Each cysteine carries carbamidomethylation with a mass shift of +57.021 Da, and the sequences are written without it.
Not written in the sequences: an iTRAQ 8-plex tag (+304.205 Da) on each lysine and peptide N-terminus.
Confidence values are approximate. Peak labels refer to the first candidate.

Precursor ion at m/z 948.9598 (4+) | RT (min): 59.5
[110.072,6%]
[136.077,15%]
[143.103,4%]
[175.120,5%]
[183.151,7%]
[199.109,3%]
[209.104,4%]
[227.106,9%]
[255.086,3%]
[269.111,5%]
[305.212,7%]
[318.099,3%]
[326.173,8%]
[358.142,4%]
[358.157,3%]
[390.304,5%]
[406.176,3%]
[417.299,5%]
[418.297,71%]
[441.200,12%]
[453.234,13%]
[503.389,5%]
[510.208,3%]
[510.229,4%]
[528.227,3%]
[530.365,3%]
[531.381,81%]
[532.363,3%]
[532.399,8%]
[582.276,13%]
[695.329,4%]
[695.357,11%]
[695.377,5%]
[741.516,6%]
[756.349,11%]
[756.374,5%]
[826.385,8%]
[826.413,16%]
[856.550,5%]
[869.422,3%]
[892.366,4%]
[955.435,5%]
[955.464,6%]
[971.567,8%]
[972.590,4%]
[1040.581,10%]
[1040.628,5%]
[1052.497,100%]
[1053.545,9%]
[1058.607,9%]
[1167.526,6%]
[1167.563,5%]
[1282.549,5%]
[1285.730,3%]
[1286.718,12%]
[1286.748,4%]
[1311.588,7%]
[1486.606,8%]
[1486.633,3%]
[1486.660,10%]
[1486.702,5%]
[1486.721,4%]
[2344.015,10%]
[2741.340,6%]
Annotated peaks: 175.120 [y1], 453.234 [y3], 582.276 [y4], 695.357 [y5], 826.385 [y6], 955.435 [y7], 1052.497 [y8], 1167.526 [y9], 1282.549 [y10], 1486.633 [y12], 2344.015 [y20], 418.297 [b1], 531.381 [b2], 741.516 [b4], 856.550 [b5], 971.567 [b6], 1058.607 [b7], 1286.718 [b9], 2741.340 [b22], 1040.581 [b7-18], 390.304 [a1], 503.389 [a2], 209.104 [AH internal], 326.173 [PLD internal], 358.142 [PEM internal], 406.176 [YGAN internal], 441.200 [PLDD internal], 110.072 [imm H], 136.077 [imm Y], 305.212 [tag ion]
Sequences that fit:
#1 IIPLDDSLDYGANYAHMLGFDDPEMLEFMR - 99%
Modifications: only the fixed ones
Elemental formula: C163[13C]7H254N39[15N]O52S3
Error: +7.2 ppm
Share of listed intensity explained: 71%
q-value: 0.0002

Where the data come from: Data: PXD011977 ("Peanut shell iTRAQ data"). The sample under study is from Arachis hypogaea. Conditions of this sample: run type: fraction series; material: shell; extract: high-pH reversed-phase peptide fraction; itraq channels: mixed treatment conditions. The proteins were cleaved with trypsin. Spectra were acquired on TripleTOF 5600.